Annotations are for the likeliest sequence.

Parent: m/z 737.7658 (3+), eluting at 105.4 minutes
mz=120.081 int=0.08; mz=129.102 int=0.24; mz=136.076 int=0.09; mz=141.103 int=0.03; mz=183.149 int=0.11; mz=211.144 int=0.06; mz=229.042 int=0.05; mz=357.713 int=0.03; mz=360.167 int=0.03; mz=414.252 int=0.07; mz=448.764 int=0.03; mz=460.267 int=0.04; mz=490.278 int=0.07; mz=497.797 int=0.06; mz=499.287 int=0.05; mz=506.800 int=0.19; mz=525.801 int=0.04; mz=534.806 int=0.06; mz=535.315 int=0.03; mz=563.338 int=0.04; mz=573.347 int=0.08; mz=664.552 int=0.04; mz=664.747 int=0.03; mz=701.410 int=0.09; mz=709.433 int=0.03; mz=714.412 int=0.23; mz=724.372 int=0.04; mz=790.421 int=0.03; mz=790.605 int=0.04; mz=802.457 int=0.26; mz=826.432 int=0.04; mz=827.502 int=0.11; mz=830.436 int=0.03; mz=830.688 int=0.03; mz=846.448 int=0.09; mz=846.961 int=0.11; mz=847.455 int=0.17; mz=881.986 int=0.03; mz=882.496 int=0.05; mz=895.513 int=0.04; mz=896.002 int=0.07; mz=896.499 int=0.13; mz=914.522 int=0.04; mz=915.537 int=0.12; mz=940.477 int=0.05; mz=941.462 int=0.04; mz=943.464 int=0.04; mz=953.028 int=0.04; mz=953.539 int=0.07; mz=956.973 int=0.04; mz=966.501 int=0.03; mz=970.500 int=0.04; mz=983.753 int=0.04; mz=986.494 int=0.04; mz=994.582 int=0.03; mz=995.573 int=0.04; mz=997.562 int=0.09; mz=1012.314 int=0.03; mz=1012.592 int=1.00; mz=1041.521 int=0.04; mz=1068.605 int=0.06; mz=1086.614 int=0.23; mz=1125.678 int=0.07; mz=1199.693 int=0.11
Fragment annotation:
y8: 1012.592
y6: 802.457
b11: 1086.614
b7: 714.412
y8++: 506.800
y7: 915.537
b12: 1199.693
b8: 827.502
int. LP-CO: 183.149
y5: 701.410
b10-H2O: 997.562
y4: 573.347
b8++: 414.252
y9: 1125.678
b11-H2O++: 534.806
b11-H2O: 1068.605
y8-H2O++: 497.797
int. LP: 211.144
b10-H2O++: 499.287
y9++: 563.338
b9: 914.522
y3: 460.267
y8-NH3: 995.573
b7++: 357.713
y8-H2O: 994.582
b9-H2O++: 448.764
int. PLTQLR: 709.433
Putative peptide: KLSLSNAISTALPLTQLRWV (0.99)
Mods: none
Molecular formula: C101H171N27O28
Monoisotopic mass: 2210.2787 Da
Precursor error: -1.4 ppm
Cleavages seen: 10 of 19
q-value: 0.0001
Protein match: Cytoplasmic dynein 1 heavy chain 1 (DYNC1H1, Q14204)
Location: 4574-4593

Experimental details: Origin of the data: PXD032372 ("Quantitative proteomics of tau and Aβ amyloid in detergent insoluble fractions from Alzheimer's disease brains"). This sample is of Homo sapiens origin. The protease here was Lys-N. Fragment spectra were generated by HCD and measured on Orbitrap Eclipse.